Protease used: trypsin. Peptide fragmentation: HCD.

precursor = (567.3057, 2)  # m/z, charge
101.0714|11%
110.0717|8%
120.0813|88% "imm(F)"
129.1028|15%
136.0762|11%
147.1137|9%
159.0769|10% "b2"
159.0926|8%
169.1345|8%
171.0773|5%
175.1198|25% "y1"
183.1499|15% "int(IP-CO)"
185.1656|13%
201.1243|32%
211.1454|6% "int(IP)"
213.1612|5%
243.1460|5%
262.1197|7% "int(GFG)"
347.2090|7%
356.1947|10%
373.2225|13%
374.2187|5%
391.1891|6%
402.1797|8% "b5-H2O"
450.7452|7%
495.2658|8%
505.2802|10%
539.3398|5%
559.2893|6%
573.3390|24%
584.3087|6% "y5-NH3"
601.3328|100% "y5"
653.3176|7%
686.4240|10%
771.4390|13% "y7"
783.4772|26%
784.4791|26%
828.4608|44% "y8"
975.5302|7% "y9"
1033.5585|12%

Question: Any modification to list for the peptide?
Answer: The answer is no.

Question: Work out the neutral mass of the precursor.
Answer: 1132.597 Da, where the mass equals 2 times (m/z − 1.00728).

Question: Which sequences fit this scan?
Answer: TGFGGIPITDR (99%)

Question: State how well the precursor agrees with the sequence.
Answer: The calculated value is m/z 567.3011, and the resulting error is +8.1 ppm.

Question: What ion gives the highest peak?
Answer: That peak, m/z 601.3328, is y5: the last 5 residues (PITDR), charge 1+.

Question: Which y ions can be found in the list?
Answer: y1, y5, y7, y8 and y9.